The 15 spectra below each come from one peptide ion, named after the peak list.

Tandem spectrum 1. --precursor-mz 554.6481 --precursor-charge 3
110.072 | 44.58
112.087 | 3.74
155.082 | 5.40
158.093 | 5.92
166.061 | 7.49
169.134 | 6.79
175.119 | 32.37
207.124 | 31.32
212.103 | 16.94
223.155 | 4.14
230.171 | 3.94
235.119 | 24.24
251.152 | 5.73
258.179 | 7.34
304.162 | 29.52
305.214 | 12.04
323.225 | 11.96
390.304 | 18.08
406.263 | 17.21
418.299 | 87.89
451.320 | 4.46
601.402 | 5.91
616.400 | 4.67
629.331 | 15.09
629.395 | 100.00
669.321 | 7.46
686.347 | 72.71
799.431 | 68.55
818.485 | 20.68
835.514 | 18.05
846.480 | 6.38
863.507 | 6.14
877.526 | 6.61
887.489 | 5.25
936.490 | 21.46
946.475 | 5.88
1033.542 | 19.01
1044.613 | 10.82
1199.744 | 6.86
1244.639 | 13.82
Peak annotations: 175.119 y1 +R | 304.162 y2 +E | 629.331 y5 +PVE | 686.347 y6 +G | 799.431 y7 +L | 936.490 y8 +H | 1033.542 y9 +P | 1244.639 y11 +PN | 418.299 b1 +[+304.2071]-I | 629.395 b3 +PN | 863.507 b5 +PH | 158.093 y1-NH3 | 669.321 y6-NH3 | 846.480 b5-NH3 | 390.304 a1 | 601.402 a3 | 835.514 a5 | 155.082 internal GP | 207.124 internal PH-CO | 212.103 internal PN | 223.155 internal HL-CO | 235.119 internal PH | 251.152 internal HL | 110.072 immonium H | 112.087 immonium R-NH3 | 305.214 whole tag
Peptide call: [+304.2071]-IPNPHLGPVEER
Confidence: secure, 99%
Lower-ranked matches: none

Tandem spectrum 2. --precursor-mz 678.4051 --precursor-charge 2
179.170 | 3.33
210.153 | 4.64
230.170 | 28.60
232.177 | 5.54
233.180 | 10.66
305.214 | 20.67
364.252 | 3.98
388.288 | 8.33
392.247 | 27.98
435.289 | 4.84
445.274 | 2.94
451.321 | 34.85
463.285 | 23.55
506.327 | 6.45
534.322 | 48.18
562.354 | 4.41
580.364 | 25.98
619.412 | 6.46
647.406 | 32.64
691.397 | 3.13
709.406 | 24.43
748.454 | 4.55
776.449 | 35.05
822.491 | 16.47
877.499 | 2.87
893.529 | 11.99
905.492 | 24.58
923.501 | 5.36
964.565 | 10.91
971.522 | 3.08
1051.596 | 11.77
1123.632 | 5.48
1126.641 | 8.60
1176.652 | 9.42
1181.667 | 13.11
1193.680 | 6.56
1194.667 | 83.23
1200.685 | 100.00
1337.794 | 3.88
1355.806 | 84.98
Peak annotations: 451.321 y1 +K[+304.2071] | 580.364 y2 +E | 709.406 y3 +E | 822.491 y4 +L | 893.529 y5 +A | 964.565 y6 +A | 392.247 b1 +[+304.2071]-S | 463.285 b2 +A | 534.322 b3 +A | 647.406 b4 +L | 776.449 b5 +E | 905.492 b6 +E | 562.354 y2-H2O | 691.397 y3-H2O | 445.274 b2-H2O | 364.252 a1 | 435.289 a2 | 506.327 a3 | 619.412 a4 | 748.454 a5 | 877.499 a6 | 1355.806 prec | 305.214 whole tag
Peptide call: [+304.2071]-SAALEEK[+304.2071]
Confidence: secure, 99%
Lower-ranked matches: none

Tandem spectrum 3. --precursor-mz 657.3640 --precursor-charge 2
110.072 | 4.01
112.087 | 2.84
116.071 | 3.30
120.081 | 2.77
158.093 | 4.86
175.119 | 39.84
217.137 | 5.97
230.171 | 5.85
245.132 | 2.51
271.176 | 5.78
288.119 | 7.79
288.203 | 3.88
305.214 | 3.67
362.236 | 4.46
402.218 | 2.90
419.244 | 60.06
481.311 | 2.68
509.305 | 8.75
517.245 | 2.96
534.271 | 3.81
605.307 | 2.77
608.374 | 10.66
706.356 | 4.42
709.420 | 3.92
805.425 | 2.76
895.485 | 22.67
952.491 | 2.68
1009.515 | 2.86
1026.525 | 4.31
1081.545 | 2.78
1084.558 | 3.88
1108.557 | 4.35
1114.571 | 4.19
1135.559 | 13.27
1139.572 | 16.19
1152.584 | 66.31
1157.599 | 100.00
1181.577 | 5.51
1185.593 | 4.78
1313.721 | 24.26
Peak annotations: 175.119 y1 +R | 288.203 y2 +I | 419.244 y3 +M | 534.271 y4 +D | 605.307 y5 +A | 706.356 y6 +T | 805.425 y7 +V | 952.491 y8 +F | 362.236 b1 +[+304.2071]-G | 509.305 b2 +F | 608.374 b3 +V | 709.420 b4 +T | 895.485 b6 +AD | 1026.525 b7 +M | 158.093 y1-NH3 | 271.176 y2-NH3 | 402.218 y3-NH3 | 517.245 y4-NH3 | 481.311 a2 | 1313.721 prec | 217.137 internal MI-CO | 245.132 internal MI | 288.119 internal TAD | 112.087 immonium R-NH3 | 120.081 immonium F | 305.214 whole tag
Peptide call: [+304.2071]-GFVTADMIR
Confidence: secure, 99%
Lower-ranked matches: none

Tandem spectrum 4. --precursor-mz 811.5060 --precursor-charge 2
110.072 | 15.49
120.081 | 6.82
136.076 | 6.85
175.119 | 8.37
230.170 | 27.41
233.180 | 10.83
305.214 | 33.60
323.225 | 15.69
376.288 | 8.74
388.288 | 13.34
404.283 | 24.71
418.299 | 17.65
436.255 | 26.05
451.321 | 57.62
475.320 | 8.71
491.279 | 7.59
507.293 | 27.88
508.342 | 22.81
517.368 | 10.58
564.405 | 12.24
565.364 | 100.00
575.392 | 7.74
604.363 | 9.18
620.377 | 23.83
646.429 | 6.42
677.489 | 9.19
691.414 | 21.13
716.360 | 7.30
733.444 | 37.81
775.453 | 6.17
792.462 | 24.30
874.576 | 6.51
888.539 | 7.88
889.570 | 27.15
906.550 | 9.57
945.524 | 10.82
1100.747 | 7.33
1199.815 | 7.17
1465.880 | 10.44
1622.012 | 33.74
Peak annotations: 451.321 y1 +K[+304.2071] | 564.405 y2 +L | 677.489 y3 +I | 889.570 y5 +PD | 404.283 b1 +[+304.2071]-V | 517.368 b2 +I | 733.444 b4 +TD | 945.524 b6 +PD | 376.288 a1 | 1622.012 prec | 305.214 whole tag
Peptide call: [+304.2071]-VITDPDILK[+304.2071]
Confidence: secure, 99%
Lower-ranked matches: none

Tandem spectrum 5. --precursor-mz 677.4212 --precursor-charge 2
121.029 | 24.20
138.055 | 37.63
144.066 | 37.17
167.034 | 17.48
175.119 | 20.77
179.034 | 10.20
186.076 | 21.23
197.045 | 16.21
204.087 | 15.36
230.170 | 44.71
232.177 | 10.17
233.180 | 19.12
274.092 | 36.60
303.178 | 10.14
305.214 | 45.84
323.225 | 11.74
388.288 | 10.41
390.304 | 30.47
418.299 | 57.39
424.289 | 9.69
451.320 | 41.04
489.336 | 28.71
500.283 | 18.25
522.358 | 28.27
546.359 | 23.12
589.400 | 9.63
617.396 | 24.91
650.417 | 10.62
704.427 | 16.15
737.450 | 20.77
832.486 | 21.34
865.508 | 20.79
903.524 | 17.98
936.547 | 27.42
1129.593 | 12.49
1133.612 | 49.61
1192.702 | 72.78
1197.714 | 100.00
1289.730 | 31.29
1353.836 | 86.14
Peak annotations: 451.320 y1 +K[+304.2071] | 522.358 y2 +A | 650.417 y3 +Q | 737.450 y4 +S | 865.508 y6 +GA | 936.547 y7 +A | 418.299 b1 +[+304.2071]-L | 489.336 b2 +A | 546.359 b3 +G | 617.396 b4 +A | 704.427 b5 +S | 832.486 b6 +Q | 903.524 b7 +A | 390.304 a1 | 589.400 a4 | 1353.836 prec | 305.214 whole tag
Peptide call: [+304.2071]-LAGASQAK[+304.2071]
Confidence: secure, 99%
Lower-ranked matches: none

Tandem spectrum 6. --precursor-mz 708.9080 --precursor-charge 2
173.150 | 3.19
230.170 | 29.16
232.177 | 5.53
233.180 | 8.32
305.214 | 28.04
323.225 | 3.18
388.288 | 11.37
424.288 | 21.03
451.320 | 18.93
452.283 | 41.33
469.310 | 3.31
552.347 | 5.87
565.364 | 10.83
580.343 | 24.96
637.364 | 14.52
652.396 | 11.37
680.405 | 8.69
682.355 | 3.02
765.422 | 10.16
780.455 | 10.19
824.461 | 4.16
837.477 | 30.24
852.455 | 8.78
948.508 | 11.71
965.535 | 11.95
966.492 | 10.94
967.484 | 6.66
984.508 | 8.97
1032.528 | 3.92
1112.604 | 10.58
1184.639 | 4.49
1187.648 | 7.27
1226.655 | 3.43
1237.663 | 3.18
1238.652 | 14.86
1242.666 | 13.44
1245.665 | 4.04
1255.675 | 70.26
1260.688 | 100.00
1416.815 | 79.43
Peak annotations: 451.320 y1 +K[+304.2071] | 565.364 y2 +N | 652.396 y3 +S | 780.455 y5 +AG | 837.477 y6 +G | 965.535 y7 +Q | 452.283 b1 +[+304.2071]-F | 580.343 b2 +Q | 637.364 b3 +G | 765.422 b5 +AG | 852.455 b6 +S | 966.492 b7 +N | 948.508 y7-NH3 | 424.288 a1 | 552.347 a2 | 824.461 a6 | 1416.815 prec | 305.214 whole tag
Peptide call: [+304.2071]-FQGAGSNK[+304.2071]
Confidence: secure, 99%
Lower-ranked matches: none

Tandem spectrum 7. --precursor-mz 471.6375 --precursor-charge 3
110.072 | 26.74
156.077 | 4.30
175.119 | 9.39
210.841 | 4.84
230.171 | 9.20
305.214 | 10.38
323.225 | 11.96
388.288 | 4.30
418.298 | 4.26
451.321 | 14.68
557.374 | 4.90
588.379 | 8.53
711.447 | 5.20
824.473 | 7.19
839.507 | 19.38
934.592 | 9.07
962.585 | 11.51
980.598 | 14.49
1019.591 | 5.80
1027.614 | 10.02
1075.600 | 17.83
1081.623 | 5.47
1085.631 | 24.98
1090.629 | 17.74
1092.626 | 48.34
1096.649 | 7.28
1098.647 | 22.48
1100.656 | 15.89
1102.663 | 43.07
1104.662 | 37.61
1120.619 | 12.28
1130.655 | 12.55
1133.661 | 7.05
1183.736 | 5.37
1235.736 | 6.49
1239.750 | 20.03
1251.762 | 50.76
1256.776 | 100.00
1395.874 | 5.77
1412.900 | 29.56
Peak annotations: 451.321 y1 +K[+304.2071] | 588.379 y2 +H | 839.507 y5 +PGP | 418.298 b1 +[+304.2071]-L | 962.585 b6 | 557.374 b2-NH3 | 711.447 b4-NH3 | 934.592 a6 | 1412.900 prec | 110.072 immonium H | 305.214 whole tag
Peptide call: [+304.2071]-LRPGPHK[+304.2071]
Confidence: probable, 90%
Lower-ranked matches: none

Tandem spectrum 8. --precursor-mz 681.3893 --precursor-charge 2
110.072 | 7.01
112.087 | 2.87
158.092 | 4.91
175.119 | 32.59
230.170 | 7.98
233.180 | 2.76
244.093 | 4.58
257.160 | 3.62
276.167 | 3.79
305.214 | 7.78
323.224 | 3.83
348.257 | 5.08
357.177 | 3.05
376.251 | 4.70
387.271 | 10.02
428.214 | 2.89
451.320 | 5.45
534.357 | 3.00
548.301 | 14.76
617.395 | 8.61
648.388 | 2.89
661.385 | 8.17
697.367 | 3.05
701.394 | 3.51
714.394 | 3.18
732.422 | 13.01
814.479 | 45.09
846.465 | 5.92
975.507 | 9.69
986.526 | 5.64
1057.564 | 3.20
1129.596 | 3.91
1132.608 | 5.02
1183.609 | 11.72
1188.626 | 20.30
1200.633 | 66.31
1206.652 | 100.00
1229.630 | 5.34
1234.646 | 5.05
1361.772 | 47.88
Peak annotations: 175.119 y1 +R | 387.271 y3 +LV | 701.394 y6 +ANE | 814.479 y7 +L | 986.526 y9 +GD | 376.251 b1 +[+304.2071]-A | 548.301 b3 +GD | 661.385 b4 +L | 732.422 b5 +A | 846.465 b6 +N | 975.507 b7 +E | 158.092 y1-NH3 | 257.160 y2-NH3 | 348.257 a1 | 1361.772 prec | 357.177 internal NEL | 428.214 internal LANE | 112.087 immonium R-NH3 | 305.214 whole tag
Peptide call: [+304.2071]-AGDLANELVR
Confidence: secure, 99%
Lower-ranked matches: none

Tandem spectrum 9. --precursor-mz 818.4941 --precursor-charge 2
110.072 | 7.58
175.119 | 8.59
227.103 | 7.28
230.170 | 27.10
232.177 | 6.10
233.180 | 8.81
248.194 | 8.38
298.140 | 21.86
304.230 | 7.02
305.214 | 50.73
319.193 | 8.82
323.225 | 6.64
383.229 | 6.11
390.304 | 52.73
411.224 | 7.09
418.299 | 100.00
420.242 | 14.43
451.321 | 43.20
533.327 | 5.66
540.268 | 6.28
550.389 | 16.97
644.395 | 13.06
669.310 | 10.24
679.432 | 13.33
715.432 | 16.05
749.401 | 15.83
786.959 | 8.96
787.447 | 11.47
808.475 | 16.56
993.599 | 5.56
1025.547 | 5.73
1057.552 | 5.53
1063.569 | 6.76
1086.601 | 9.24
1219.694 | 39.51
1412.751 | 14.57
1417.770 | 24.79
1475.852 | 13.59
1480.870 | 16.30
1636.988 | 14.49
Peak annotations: 451.321 y1 +K[+304.2071] | 550.389 y2 +V | 679.432 y3 +E | 808.475 y4 +E | 418.299 b1 +[+304.2071]-L | 644.395 b3 +PE | 715.432 b4 +A | 1086.601 b7 +IEE | 390.304 a1 | 227.103 internal PE | 298.140 internal PEA | 411.224 internal PEAI | 540.268 internal PEAIE | 669.310 internal PEAIEE | 305.214 whole tag
Peptide call: [+304.2071]-LPEAIEEVK[+304.2071]
Confidence: secure, 99%
Lower-ranked matches: none

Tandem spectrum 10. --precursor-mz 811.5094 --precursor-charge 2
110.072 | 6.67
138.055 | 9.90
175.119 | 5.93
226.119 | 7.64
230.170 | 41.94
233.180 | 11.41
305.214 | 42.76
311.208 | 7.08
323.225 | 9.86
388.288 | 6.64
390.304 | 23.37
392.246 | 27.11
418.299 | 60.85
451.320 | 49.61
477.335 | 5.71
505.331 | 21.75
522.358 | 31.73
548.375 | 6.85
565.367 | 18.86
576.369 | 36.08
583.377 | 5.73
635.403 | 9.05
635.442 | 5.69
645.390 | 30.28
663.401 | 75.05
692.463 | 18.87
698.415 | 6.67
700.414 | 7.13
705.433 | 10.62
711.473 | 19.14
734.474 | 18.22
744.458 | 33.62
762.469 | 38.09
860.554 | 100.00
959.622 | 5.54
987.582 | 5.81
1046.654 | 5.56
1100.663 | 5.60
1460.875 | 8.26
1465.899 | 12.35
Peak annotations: 451.320 y1 +K[+304.2071] | 522.358 y2 +A | 635.442 y3 +I | 692.463 y4 +G | 860.554 y6 +PA | 959.622 y7 +V | 1046.654 y8 +S | 392.246 b1 +[+304.2071]-S | 505.331 b2 +L | 576.369 b3 +A | 663.401 b4 +S | 762.469 b5 +V | 987.582 b8 +PAG | 1100.663 b9 +I | 645.390 b4-H2O | 744.458 b5-H2O | 477.335 a2 | 548.375 a3 | 635.403 a4 | 734.474 a5 | 226.119 internal PAG | 305.214 whole tag
Peptide call: [+304.2071]-SLASVPAGIAK[+304.2071]
Confidence: secure, 99%
Lower-ranked matches: none

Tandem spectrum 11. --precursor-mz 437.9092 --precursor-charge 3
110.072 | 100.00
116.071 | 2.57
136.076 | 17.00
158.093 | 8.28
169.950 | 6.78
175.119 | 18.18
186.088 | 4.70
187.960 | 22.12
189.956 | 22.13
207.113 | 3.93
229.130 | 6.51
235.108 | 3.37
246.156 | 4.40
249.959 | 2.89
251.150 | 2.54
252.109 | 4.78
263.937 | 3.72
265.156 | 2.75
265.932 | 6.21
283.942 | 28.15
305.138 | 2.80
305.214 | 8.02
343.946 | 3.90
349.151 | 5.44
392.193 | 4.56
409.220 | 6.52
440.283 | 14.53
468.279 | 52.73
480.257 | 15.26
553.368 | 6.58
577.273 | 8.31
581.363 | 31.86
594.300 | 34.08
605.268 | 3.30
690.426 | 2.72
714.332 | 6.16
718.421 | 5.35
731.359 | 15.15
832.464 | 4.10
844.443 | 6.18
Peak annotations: 175.119 y1 +R | 246.156 y2 +A | 409.220 y3 +Y | 480.257 y4 +A | 594.300 y5 +N | 731.359 y6 +H | 844.443 y7 +L | 468.279 b1 +[+304.2071]-Y | 581.363 b2 +L | 718.421 b3 +H | 832.464 b4 +N | 158.093 y1-NH3 | 229.130 y2-NH3 | 392.193 y3-NH3 | 577.273 y5-NH3 | 714.332 y6-NH3 | 440.283 a1 | 553.368 a2 | 690.426 a3 | 186.088 internal NA | 207.113 internal AY-CO | 235.108 internal AY | 251.150 internal LH | 252.109 internal HN | 349.151 internal NAY | 110.072 immonium H | 136.076 immonium Y | 305.214 whole tag
Peptide call: [+304.2071]-YLHNAYAR
Confidence: secure, 99%
Lower-ranked matches: none

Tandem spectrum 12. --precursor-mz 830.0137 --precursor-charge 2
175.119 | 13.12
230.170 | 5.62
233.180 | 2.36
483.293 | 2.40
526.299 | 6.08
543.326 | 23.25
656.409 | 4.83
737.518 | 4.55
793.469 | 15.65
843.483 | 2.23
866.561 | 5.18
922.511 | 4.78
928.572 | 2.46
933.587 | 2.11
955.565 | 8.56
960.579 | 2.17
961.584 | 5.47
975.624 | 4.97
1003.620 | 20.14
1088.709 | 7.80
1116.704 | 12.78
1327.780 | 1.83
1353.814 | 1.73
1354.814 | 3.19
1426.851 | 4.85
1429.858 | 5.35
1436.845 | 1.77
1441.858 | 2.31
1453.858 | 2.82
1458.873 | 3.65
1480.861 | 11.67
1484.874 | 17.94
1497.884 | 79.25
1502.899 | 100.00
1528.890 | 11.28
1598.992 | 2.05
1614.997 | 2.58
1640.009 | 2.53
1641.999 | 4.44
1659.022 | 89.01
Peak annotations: 175.119 y1 +R | 543.326 y5 | 656.409 y6 +I | 793.469 y7 +H | 922.511 y8 +E | 737.518 b1 +[+304.2071]-K[+304.2071] | 866.561 b2 +E | 1003.620 b3 +H | 1116.704 b4 +I | 526.299 y5-NH3 | 1353.814 b7-H2O | 975.624 a3 | 1088.709 a4 | 1659.022 prec
Peptide call: [+304.2071]-K[+304.2071]EHIPGTLR
Confidence: secure, 99%
Lower-ranked matches: none

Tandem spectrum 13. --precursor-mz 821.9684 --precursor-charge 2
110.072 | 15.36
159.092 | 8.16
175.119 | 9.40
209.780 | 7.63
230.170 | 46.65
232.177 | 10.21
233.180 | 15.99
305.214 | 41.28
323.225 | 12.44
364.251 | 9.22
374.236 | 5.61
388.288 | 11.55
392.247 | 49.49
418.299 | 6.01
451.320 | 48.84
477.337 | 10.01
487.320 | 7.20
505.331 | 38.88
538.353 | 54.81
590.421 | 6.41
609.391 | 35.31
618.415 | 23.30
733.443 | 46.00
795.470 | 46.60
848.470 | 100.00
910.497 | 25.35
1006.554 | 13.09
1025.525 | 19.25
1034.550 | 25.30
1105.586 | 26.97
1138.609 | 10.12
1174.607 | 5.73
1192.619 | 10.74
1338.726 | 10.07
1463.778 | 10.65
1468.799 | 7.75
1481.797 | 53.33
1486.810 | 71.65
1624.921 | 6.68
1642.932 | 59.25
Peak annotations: 451.320 y1 +K[+304.2071] | 538.353 y2 +S | 609.391 y3 +A | 795.470 y4 +W | 910.497 y5 +D | 1025.525 y6 +D | 1138.609 y7 +L | 392.247 b1 +[+304.2071]-S | 505.331 b2 +L | 618.415 b3 +L | 733.443 b4 +D | 848.470 b5 +D | 1034.550 b6 +W | 1105.586 b7 +A | 1192.619 b8 +S | 487.320 b2-H2O | 1174.607 b8-H2O | 364.251 a1 | 477.337 a2 | 590.421 a3 | 1006.554 a6 | 1642.932 prec | 159.092 immonium W | 305.214 whole tag
Peptide call: [+304.2071]-SLLDDWASK[+304.2071]
Confidence: secure, 99%
Lower-ranked matches: none

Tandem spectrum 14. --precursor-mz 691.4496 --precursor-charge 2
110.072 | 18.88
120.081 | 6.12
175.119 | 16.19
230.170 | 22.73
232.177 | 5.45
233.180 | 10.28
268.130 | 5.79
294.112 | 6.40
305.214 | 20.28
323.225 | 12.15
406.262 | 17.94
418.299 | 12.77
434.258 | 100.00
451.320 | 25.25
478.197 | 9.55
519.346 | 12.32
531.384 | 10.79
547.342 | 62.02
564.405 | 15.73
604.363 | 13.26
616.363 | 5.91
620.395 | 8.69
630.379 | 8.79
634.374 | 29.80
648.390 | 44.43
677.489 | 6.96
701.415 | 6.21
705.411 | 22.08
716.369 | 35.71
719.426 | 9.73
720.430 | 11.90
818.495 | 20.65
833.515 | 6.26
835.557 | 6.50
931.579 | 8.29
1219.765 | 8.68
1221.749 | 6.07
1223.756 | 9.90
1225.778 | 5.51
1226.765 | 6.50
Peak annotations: 451.320 y1 +K[+304.2071] | 564.405 y2 +L | 677.489 y3 +I | 835.557 y5 +SA | 434.258 b1 +[+304.2071]-E | 547.342 b2 +I | 634.374 b3 +S | 705.411 b4 +A | 818.495 b5 +I | 931.579 b6 +L | 616.363 b3-H2O | 406.262 a1 | 519.346 a2 | 305.214 whole tag
Peptide call: [+304.2071]-EISAILK[+304.2071]
Confidence: probable, 85%
Lower-ranked matches: [+304.2071]-ELSAILK[+304.2071] - outside chance, 15%
Leucine and isoleucine cannot be told apart here.

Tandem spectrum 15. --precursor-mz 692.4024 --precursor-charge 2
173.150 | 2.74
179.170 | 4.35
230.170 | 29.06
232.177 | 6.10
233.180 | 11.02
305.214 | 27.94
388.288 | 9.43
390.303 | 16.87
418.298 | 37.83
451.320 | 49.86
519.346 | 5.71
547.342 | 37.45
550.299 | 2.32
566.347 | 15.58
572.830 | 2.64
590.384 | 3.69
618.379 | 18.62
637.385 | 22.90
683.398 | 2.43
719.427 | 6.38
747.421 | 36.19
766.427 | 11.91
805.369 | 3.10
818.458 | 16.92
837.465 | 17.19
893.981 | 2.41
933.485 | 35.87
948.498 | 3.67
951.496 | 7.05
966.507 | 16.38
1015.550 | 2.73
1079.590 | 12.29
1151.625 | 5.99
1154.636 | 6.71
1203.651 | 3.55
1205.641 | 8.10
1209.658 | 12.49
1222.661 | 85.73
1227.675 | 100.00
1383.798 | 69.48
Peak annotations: 451.320 y1 +K[+304.2071] | 566.347 y2 +D | 637.385 y3 +A | 766.427 y4 +E | 837.465 y5 +A | 966.507 y6 +E | 418.298 b1 +[+304.2071]-L | 547.342 b2 +E | 618.379 b3 +A | 747.421 b4 +E | 818.458 b5 +A | 933.485 b6 +D | 948.498 y6-H2O | 390.303 a1 | 519.346 a2 | 590.384 a3 | 719.427 a4 | 683.398 prec-H2O++ | 1383.798 prec | 305.214 whole tag
Peptide call: [+304.2071]-LEAEADK[+304.2071]
Confidence: secure, 99%
Lower-ranked matches: none

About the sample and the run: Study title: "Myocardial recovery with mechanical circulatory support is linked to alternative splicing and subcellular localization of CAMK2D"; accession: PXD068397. Source species: Homo sapiens. Heart tissue reduced/alkylated (TCEP, chloroacetamide), SP3 Lys-C/trypsin digestion, TiO2 then Fe-NTA phosphopeptide enrichment, TMTpro labelling, high-pH reversed-phase fractionation into 12 fractions, nanoLC C18 on Q Exactive HF-X, DDA top15 HCD. The digest was prepared with trypsin. Tandem mass spectra were obtained on Q Exactive HF-X. These are deconvoluted peaks, so an ion of higher charge, the precursor included, can appear at its 1+ m/z.